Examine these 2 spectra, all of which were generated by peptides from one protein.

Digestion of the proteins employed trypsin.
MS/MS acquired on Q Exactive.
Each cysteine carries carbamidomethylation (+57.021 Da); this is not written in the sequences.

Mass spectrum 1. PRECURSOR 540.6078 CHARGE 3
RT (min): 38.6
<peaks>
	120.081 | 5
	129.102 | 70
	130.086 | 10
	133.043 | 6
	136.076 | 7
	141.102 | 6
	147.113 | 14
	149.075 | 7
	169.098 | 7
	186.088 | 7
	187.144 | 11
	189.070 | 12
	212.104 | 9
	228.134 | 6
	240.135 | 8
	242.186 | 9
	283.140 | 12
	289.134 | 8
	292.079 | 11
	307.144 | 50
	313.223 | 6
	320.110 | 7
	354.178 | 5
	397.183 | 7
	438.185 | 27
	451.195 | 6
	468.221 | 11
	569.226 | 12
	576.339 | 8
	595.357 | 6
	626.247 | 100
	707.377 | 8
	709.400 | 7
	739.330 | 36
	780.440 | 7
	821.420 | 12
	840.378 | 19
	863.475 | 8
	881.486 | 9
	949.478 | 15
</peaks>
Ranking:
* LKAPNANATIGMMCK (prob. 99%)
Fragment matches: [(129.102, "y1-H2O+"), (130.086, "y1-NH3+"), (133.043, "Imm-C(cam)"), (141.102, "int(AP-CO)"), (147.113, "y1+"), (169.098, "int(AP)"), (186.088, "int(NA)"), (189.070, "int(GM)"), (212.104, "int(PN)"), (242.186, "b2+"), (283.140, "int(APN)"), (289.134, "y2-H2O+"), (292.079, "int(MC)"), (307.144, "y2+"), (313.223, "b3+"), (320.110, "int(GMM)"), (354.178, "int(APNA)"), (397.183, "int(PNAN)"), (438.185, "y3+"), (468.221, "int(PNANA)"), (569.226, "y4+"), (595.357, "b6+"), (626.247, "y5+"), (709.400, "b7+"), (739.330, "y6+"), (780.440, "b8+"), (840.378, "y7+"), (863.475, "b9-H2O+"), (881.486, "b9+")]

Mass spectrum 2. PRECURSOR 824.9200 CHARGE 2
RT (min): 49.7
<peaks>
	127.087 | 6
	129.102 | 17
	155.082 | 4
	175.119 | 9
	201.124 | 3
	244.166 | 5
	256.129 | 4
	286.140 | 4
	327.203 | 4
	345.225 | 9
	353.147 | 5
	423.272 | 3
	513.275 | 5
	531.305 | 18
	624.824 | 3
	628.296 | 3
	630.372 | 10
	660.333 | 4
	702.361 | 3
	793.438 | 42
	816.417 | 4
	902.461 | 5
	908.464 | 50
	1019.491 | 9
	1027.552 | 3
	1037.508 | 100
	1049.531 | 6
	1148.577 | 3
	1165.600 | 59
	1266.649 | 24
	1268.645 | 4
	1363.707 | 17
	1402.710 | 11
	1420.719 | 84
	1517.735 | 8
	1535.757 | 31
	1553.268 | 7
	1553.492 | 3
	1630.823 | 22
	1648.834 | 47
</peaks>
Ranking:
* IDGPTKEDYVWGLR (prob. 99%)
Fragment matches: [(127.087, "int(GP-CO)"), (155.082, "int(GP)"), (175.119, "y1+"), (201.124, "a2+"), (256.129, "int(GPT)"), (286.140, "b3+"), (327.203, "int(PTK)"), (345.225, "y3+"), (531.305, "y4+"), (624.824, "y10-H2O++"), (630.372, "y5+"), (793.438, "y6+"), (908.464, "y7+"), (1019.491, "y8-H2O+"), (1037.508, "y8+"), (1148.577, "y9-NH3+"), (1165.600, "y9+"), (1266.649, "y10+"), (1363.707, "y11+"), (1402.710, "y12-H2O+"), (1420.719, "y12+"), (1517.735, "y13-H2O+"), (1535.757, "y13+"), (1648.834, "precursor+")]

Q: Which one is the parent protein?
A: Aminotransferase class I/II-fold pyridoxal phosphate-dependent enzyme (FUT82_11420, A0A0B7GXY0, Treponema phagedenis).

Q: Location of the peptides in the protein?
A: LKAPNANATIGMMCK (45-59), IDGPTKEDYVWGLR (266-279).

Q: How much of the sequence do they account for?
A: Of the 430 residues in the protein, the peptides cover 29, or 7%.